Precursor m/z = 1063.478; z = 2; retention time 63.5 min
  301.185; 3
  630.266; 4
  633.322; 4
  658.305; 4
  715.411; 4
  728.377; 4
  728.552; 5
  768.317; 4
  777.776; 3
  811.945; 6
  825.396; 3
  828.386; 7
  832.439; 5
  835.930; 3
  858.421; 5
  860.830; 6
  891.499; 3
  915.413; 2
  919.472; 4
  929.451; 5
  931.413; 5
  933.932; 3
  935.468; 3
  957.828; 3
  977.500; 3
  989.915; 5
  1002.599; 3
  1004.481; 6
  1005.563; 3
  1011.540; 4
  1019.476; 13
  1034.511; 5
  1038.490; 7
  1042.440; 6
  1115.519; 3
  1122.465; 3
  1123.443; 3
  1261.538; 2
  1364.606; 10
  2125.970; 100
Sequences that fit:
* VEQYLEELPDTEQSGM[+15.9949]NK: 0.60
* none of these: 0.40
Assigned peaks: precursor at 2125.970 | y12 at 1364.606 | b8 at 1004.481 | b5 at 633.322 | y10 at 1122.465

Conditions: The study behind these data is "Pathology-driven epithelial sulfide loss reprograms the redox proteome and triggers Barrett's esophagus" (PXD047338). Sample from Homo sapiens. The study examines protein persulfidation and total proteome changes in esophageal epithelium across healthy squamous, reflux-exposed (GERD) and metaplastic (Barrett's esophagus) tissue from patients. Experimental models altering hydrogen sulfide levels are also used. Experimental condition: material: esophageal biopsy. The protease here was trypsin. Which instrument? timsTOF Pro 2.